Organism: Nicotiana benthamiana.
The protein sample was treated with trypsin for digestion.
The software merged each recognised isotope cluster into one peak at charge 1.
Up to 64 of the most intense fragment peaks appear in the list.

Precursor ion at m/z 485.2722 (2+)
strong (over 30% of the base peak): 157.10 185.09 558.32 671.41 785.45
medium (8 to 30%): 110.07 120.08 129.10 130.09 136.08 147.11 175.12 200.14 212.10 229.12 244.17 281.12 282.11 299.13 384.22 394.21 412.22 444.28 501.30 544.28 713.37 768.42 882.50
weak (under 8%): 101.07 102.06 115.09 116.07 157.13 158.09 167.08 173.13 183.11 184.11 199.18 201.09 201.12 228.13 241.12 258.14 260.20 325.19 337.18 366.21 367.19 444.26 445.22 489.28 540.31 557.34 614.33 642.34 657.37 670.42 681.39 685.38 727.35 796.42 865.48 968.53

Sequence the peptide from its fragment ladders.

A neutral mass of 968.530 Da follows from the precursor at m/z 485.2722 with charge 2+.

Series: y; read from: C-terminus; start: water plus a proton (19.018):
y1 147.11: +128.09 = K
y2 260.20: +113.09 = L/I
y4 444.28: +184.08 = a gap that may be P + S (this step gives no order)
y5 501.30: +57.02 = G
y6 558.32: +57.02 = G
y7 671.41: +113.09 = L/I
y8 785.45: +114.04 = N
y9 882.50: +97.05 = P
Remaining mass between the last y ion and MH+: 87.04 = S

b ions, from the N-terminus, starting at a proton (1.007):
b2 185.09: +184.08 = a gap that may be P + S (this step gives no order)
b3 299.13: +114.04 = N
b4 412.22: +113.09 = L/I

These singly charged ions give only part of the sequence: SPNLGG[gap 184.08]LK. L is written for L/I.

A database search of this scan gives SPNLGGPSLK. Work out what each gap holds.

184.08 Da is PS, whose residues add up to 184.085.
Calculated mass 968.529 Da; observed 968.530 Da.

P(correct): 0.99
What each peak is:
m/z 147.11: y1
m/z 260.20: y2
m/z 444.28: y4
m/z 501.30: y5
m/z 558.32: y6
m/z 671.41: y7
m/z 785.45: y8
m/z 882.50: y9
m/z 185.09: b2
m/z 299.13: b3
m/z 412.22: b4
m/z 129.10: y1-H2O
m/z 130.09: y1-NH3
m/z 540.31: y6-H2O
m/z 768.42: y8-NH3
m/z 384.22: y8-H2O²⁺
m/z 865.48: y9-NH3
m/z 167.08: b2-H2O
m/z 281.12: b3-H2O
m/z 282.11: b3-NH3
m/z 394.21: b4-H2O
m/z 157.10: a2
m/z 173.13: int(SL-CO)
m/z 183.11: int(SL-H2O)
m/z 184.11: int(PN-CO)
m/z 200.14: int(NL-CO)
m/z 201.12: int(SL)
m/z 212.10: int(PN)
m/z 228.13: int(NL)
m/z 325.19: int(PNL)